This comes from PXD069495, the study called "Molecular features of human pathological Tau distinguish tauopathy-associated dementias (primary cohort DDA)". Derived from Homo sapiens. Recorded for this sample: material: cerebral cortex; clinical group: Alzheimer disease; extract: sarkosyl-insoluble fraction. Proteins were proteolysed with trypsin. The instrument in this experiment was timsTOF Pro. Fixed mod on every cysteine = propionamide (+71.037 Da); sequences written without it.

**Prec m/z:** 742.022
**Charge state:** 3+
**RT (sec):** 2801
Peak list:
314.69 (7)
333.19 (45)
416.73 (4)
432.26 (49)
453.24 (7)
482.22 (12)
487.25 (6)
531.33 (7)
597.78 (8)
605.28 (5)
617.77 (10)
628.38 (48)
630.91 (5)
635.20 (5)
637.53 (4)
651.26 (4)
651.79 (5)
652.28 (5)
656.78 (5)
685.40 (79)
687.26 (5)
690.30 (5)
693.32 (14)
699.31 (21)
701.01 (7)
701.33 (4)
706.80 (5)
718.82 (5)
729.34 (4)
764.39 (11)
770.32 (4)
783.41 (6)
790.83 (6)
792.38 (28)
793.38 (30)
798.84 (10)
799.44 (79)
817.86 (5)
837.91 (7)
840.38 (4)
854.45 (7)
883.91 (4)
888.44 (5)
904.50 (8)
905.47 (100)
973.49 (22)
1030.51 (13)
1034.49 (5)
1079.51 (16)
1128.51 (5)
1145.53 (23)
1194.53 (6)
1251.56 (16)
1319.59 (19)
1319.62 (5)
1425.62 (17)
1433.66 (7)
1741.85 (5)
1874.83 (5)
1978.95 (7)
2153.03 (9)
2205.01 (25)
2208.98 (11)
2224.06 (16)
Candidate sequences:
1. NMVHPNVICDGCNGPVVGTR (near certain, 99%)
Modified residues: only the fixed ones
Chemical formula: C91H150N30O29S3
Share of listed intensity explained: 74%
Bonds covered: 14 of 19
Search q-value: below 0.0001
Taxon: Homo sapiens
Peaks accounted for: y_6(2+) 314.69, y_3 333.19, y_4 432.26, b_8(2+) 453.24, b_4 482.22, y_9(2+) 487.25, y_5 531.33, b_10(2+) 597.78, b_11-17(2+) 617.77, y_6 628.38, y_12-17(2+) 651.79, y_7 685.40, b_6 693.32, a_7 764.39, b_13(2+) 770.32, b_7 792.38, b_14(2+) 798.84, y_8 799.44, b_8-17 888.44, b_8 905.47, y_9 973.49, y_10 1030.51, b_9 1079.51, y_11-17 1128.51, y_11 1145.53, b_10 1194.53, b_11 1251.56, y_12 1319.59, b_12 1425.62, b_17-17 1874.83, y_18 1978.95, parent 2224.06